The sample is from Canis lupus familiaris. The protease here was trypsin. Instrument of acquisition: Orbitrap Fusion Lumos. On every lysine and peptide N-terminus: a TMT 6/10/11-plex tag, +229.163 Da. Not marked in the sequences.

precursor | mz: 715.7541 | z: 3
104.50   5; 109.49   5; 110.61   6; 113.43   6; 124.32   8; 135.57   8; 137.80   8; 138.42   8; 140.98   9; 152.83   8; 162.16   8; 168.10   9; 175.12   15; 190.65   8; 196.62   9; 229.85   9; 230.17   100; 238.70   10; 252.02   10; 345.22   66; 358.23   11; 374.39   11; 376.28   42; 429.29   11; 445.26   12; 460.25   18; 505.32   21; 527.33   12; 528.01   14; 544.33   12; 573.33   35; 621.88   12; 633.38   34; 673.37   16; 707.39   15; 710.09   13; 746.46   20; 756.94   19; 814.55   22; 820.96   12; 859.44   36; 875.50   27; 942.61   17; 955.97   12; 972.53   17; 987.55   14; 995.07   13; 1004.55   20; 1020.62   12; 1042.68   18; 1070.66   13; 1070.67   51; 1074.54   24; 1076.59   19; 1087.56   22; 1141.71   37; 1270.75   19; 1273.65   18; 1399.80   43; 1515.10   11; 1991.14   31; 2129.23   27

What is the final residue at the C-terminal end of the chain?
It is lysine (K).

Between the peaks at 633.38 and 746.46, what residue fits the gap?
gap=113.08; residue=leucine or isoleucine (L/I); residue mass=113.08

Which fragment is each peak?
376.28 y1 +K; 505.32 y2 +E; 633.38 y3 +Q; 746.46 y4 +L; 875.50 y5 +E; 1004.55 y6 +E; 814.55 b3 +KLN; 942.61 b4 +Q; 1070.67 b5 +Q; 1141.71 b6 +A; 1270.75 b7 +E; 1399.80 b8 +E; 756.94 b9(2+) +L; 527.33 b5-17(2+); 1042.68 a5; 230.17 tag ion

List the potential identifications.
KLNQQAEELQEK
Confidence: confident, 99%
Could also be: -